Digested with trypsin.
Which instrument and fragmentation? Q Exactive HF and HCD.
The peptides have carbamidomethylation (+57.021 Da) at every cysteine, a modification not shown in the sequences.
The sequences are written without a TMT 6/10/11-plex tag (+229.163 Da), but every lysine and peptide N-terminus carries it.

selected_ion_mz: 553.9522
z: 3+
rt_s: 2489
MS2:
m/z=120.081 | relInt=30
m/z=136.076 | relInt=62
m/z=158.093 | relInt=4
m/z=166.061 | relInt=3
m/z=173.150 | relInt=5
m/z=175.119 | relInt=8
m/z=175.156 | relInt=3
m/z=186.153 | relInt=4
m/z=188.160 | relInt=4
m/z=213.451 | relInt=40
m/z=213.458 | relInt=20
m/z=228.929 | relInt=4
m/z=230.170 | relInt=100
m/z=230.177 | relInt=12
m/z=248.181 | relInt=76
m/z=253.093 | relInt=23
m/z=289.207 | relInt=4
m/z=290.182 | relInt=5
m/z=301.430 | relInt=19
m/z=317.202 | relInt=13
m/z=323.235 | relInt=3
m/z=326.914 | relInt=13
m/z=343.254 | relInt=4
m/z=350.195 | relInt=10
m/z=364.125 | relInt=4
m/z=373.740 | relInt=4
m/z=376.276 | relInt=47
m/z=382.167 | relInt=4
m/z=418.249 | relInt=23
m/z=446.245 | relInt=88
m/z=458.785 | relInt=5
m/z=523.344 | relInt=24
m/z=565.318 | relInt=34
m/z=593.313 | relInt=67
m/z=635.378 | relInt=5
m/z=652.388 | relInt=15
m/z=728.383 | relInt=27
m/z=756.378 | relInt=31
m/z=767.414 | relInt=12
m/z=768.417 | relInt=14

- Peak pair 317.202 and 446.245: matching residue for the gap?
  The gap is 129.043, which matches glutamate (E), residue mass 129.043.

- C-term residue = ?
  Lysine (K).

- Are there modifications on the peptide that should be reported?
  No modifications to list.

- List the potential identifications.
  SEFYHDEFK - very high

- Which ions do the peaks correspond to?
  230.170: cleaved tag
446.245: b(2)+
593.313: b(3)+
136.076: imm Y
376.276: y(1)+
565.318: a(3)+
756.378: b(4)+
120.081: imm F
728.383: a(4)+
523.344: y(2)+
418.249: a(2)+
253.093: int. HD
652.388: y(3)+
317.202: b(1)+
767.414: y(4)+
289.207: a(1)+

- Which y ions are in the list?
  y1, y2, y3 and y4.

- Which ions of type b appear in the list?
  b1, b2, b3 and b4.